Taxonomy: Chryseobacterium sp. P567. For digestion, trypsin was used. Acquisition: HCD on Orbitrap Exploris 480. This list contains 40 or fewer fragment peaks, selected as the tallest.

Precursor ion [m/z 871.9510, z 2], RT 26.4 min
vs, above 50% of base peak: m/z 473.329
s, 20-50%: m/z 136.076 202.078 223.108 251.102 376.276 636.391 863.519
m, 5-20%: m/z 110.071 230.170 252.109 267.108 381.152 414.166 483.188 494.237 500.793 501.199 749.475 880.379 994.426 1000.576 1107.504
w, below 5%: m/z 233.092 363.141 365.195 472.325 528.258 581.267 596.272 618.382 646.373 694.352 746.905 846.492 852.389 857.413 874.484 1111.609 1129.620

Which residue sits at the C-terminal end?
Lysine, written K.

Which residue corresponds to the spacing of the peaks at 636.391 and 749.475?
Gap of 113.084 observed, consistent with residue mass 113.084 for leucine or isoleucine (L/I).

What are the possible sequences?
SYYSIEHNIYPK(tmt) - 0.99

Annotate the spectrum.
110.071 imm(H) | 136.076 imm(Y) | 223.108 a2 | 230.170 intact tag | 233.092 b2-H2O | 251.102 b2 | 252.109 internal HN | 267.108 internal EH | 363.141 internal EHN-H2O | 365.195 internal HNI | 376.276 y1 | 381.152 internal EHN | 414.166 b3 | 473.329 y2 | 483.188 b4-H2O | 494.237 internal IEHN | 500.793 y6++ | 501.199 b4 | 528.258 internal HNIY | 596.272 b5-H2O | 618.382 y3-H2O | 636.391 y3 | 746.905 y10++ | 749.475 y4 | 846.492 y5-NH3 | 852.389 a7 | 863.519 y5 | 880.379 b7 | 994.426 b8 | 1000.576 y6 | 1107.504 b9 | 1111.609 y7-H2O | 1129.620 y7

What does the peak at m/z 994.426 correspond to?
The peak at m/z 994.426 belongs to b8, i.e. the first 8 residues (SYYSIEHN), charge 1+.

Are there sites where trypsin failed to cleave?
Zero missed sites.

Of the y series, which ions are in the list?
y1, y2, y3, y4, y5, y6, y7 and y10.

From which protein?
arginine deiminase (AOB46_15270, A0A0N0ZUU9, Chryseobacterium indologenes), residues 37 to 48 (other genes whose proteins hold it: 2).